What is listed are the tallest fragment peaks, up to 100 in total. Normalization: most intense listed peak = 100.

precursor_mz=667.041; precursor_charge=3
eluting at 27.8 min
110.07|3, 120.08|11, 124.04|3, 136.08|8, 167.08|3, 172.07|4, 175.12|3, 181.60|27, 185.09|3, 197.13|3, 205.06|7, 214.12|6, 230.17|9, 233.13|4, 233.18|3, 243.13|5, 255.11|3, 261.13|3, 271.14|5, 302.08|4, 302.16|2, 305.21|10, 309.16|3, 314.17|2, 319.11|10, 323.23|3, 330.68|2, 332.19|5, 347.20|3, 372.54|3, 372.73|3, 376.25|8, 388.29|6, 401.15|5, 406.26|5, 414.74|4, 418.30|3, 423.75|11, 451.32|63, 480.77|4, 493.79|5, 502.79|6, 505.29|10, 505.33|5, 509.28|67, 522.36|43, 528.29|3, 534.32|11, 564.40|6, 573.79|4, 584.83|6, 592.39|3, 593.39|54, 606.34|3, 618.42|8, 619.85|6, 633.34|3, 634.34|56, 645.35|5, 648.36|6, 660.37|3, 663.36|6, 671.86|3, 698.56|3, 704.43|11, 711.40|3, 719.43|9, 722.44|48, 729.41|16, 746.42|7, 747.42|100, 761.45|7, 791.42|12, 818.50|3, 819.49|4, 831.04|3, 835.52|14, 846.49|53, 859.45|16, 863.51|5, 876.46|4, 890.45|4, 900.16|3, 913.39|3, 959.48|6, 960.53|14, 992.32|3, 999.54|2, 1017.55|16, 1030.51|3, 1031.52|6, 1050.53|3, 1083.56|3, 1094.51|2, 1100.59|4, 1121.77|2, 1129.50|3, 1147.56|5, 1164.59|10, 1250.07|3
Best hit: (+304.21)-AEEIVNGM(+15.99)IEAAK(+304.21)
Reliability: 99%
Chemical formula: C74[13C]14H149N17[15N]4O28S | Intensity explained: 60% | Backbone bonds with an ion: 12 of 12 | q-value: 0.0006 | Taxon: Mus musculus | Observed mass: 1998.101 Da | Stretches of unproven order: none
Ions assigned: y(1) 451.32; y(2) 522.36; y(3) 593.39; y(4) 722.44; y(5) 835.52; b(1) 376.25; b(2) 505.29; b(3) 634.34; b(4) 747.42; b(5) 846.49; b(6) 960.53; b(7) 1017.55; b(8) 1164.59; y(2)-17 505.33; y(4)-18 704.43; y(5)-17 818.50; b(4)-18 729.41; b(7)-18 999.54; b(8)-64 1100.59; b(8)-17 1147.56; a(3) 606.34; a(4) 719.43; int. NG 172.07; int. GM(+15.99) 205.06; int. VN 214.12; int. M(+15.99)I-28 233.13; int. EI 243.13; int. M(+15.99)I 261.13; int. VNG 271.14; int. IEA 314.17; int. NGM(+15.99) 319.11; cleaved tag 305.21

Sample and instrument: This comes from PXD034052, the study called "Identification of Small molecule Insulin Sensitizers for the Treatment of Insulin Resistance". Species of origin: Mus musculus. Proteolytic enzyme: trypsin. Precursors were fragmented using HCD; instrument: Orbitrap Eclipse.